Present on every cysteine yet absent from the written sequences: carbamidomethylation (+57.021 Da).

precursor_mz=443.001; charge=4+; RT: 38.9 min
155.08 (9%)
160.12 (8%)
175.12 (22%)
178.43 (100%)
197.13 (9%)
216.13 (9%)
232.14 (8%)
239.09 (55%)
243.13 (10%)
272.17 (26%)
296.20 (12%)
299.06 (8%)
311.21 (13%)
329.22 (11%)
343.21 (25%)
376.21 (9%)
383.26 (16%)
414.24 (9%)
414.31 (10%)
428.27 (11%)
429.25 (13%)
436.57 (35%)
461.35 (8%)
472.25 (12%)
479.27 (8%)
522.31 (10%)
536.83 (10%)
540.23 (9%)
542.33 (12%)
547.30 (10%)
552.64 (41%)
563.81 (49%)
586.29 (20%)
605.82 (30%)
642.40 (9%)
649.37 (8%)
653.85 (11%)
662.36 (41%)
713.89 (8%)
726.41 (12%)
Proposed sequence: IGFKLGVRPSQGGEAPR
Certainty: almost certain, 99%
Other possibilities: none
Formula: C78H129N25O22
From protein: Fibronectin (FN1, P02751)
Residues: 1113-1129
Organism: Homo sapiens
Residues whose order the peaks leave open: G2-F3, G6-Q11
Assignments:
175.12	y1
272.17	y2
343.21	y3
472.25	y4
586.29	y6
605.82	y12++
662.36	y13++
726.41	y14++
552.64	y16+++
414.24	b12+++
649.37	b13++
713.89	b14++
653.85	y13-NH3++
428.27	b4-H2O
429.25	b4-NH3
542.33	b5-NH3

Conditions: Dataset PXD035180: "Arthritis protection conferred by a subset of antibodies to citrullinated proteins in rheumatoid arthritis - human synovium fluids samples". This one is from Homo sapiens. Sample details: material: synovial fluid, immunoprecipitated; clinical group: rheumatoid arthritis. Peptides were produced with trypsin as the protease. Mass spectrometer Orbitrap Fusion Lumos, fragmentation HCD.